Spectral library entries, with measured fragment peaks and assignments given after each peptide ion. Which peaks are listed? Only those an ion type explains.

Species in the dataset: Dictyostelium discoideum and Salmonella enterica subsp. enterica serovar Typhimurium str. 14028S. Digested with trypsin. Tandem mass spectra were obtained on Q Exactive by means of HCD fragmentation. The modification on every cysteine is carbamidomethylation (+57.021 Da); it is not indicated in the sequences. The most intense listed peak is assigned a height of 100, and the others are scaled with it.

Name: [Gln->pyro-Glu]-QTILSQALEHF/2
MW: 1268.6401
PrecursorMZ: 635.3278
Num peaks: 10
110.0712 27 imm(H)
120.0805 17 imm(F)
303.1437 100 y2
308.1591 54 b3-H2O
432.1862 22 y3
439.2505 18 b4
545.2707 14 y4
616.3073 43 y5
727.3395 54 y6-NH3
831.3943 84 y7
Est. probability: 0.99

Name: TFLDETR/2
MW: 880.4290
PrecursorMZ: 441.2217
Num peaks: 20
120.0808 17 imm(F)
158.0938 3 y1-NH3
175.1187 7 y1
201.1229 2 int. LD-CO
221.1279 100 a2
229.1178 2 int. LD
233.1642 5 int. FL-CO
245.0760 1 int. DE
249.1228 17 b2
259.1396 4 y2-NH3
261.1588 1 int. FL
276.1660 21 y2
387.1976 2 y3-H2O
405.2083 18 y3
503.2084 1 y4-NH3
520.2350 26 y4
615.3093 1 y5-H2O
616.2924 2 y5-NH3
633.3188 70 y5
780.3864 6 y6
Est. probability: 0.99

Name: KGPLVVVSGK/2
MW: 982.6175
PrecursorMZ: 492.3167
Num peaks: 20
129.1021 100 y1-H2O
130.0858 18 y1-NH3
147.1125 24 y1
169.0966 5 b2-NH3
183.1486 11 int. PL-CO
186.1236 13 b2
187.1070 9 y2-NH3
204.1337 27 y2
211.1440 10 int. PL
291.1658 27 y3
367.2330 8 int. GPLV
373.2091 9 y4-NH3
390.2346 12 y4
399.7571 18 y8++
483.8023 9 precursor-NH3++
489.2996 14 y5
588.3693 19 y6
594.3961 5 b6
798.5064 16 y8
855.5278 43 y9
Est. probability: 0.99